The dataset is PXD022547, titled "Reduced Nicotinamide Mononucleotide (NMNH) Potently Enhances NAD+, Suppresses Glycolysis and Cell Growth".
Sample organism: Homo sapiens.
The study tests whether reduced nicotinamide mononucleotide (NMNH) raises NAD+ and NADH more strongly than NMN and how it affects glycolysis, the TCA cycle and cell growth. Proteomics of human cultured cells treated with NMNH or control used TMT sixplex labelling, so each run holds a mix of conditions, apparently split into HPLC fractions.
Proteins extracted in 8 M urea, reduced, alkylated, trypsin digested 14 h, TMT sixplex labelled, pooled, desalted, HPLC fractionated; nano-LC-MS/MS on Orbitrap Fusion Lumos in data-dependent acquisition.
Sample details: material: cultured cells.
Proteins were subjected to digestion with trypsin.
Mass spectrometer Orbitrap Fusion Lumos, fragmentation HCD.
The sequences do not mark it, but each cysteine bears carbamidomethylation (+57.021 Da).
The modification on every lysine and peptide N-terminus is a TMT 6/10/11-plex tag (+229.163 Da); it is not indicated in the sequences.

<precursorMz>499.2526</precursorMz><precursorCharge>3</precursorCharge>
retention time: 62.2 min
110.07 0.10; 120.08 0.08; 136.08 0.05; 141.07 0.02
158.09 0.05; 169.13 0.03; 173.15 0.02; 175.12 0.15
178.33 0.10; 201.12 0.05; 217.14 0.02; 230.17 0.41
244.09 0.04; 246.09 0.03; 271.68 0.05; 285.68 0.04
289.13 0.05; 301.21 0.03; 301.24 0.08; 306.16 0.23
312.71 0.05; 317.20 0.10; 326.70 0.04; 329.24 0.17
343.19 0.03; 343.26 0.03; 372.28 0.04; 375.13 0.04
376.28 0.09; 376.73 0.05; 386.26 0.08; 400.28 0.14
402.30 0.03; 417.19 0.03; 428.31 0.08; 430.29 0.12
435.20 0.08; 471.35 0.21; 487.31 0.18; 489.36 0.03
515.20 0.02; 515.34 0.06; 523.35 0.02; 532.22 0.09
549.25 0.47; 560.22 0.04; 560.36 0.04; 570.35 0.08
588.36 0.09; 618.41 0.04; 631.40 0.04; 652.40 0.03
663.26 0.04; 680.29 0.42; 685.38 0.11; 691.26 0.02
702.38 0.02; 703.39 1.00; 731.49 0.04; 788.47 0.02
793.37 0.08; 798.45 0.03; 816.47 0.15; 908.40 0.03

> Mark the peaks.
y1 = 175.12; y2 = 306.16; y3 = 435.20; y4 = 549.25; y5 = 680.29; y6 = 793.37; y7 = 908.40; b1 = 317.20; b2 = 430.29; b3 = 487.31; b4 = 588.36; b5 = 703.39; b6 = 816.47; y1-NH3 = 158.09; y2-NH3 = 289.13; y3-H2O = 417.19; y4-NH3 = 532.22; y5-NH3 = 663.26; b4-H2O = 570.35; b5-H2O = 685.38; b6-H2O = 798.45; a2 = 402.30; a4 = 560.36; a6 = 788.47; int(NE) = 244.09; int(MN) = 246.09; int(MNE) = 375.13; intact tag = 230.17

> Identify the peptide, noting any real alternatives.
SLGTDLMNEMR (0.99)

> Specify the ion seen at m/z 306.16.
Ion y2 is the peak at m/z 306.16: the last 2 residues (MR), charge 1+.